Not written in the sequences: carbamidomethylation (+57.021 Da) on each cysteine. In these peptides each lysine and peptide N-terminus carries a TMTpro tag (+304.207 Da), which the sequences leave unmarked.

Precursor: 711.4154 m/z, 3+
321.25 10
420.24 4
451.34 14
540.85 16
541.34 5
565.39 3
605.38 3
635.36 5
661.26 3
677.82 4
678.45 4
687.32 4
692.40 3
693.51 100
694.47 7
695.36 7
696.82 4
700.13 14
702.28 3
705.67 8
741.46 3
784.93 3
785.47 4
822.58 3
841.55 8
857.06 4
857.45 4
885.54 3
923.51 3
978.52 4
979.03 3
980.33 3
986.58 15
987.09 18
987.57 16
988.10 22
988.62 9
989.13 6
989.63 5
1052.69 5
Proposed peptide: DKLDETGNSLK - secure
Elemental formula: C74[13C]21H161N17[15N]6O30
Calculated mass: 2131.2306 Da
Intensity explained: 19%
Bond coverage: 7 of 10
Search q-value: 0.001
Protein: DNA topoisomerase 2-alpha (TOP2A, P11388)
Residues: 277-287
Taxon: Homo sapiens
Measured neutral mass: 2131.224 Da
Order not shown by the fragments: K2-D4, G7-N8
Fragment matches: b1 = 420.24 | y1 = 451.34 | b4++ = 540.85 | b5++ = 605.38 | prec-H2O+++ = 705.67 | b8++ = 741.46 | b9++ = 784.93 | y5 = 822.58 | b10++ = 841.55 | y10++ = 857.06 | y6 = 923.51

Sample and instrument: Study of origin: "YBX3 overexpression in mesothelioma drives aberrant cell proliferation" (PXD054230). Taxon: Homo sapiens. Experimental condition: material: cultured cells; extract: OOPS interface (RNA-bound proteins); mixed conditions: mesothelioma patient-derived cell lines 7T, 8T, 13T and healthy primary control cells. The digesting enzyme was trypsin. Acquisition: CID on Orbitrap Fusion Lumos. MS2 resolution: low (0.5 m/z tolerance).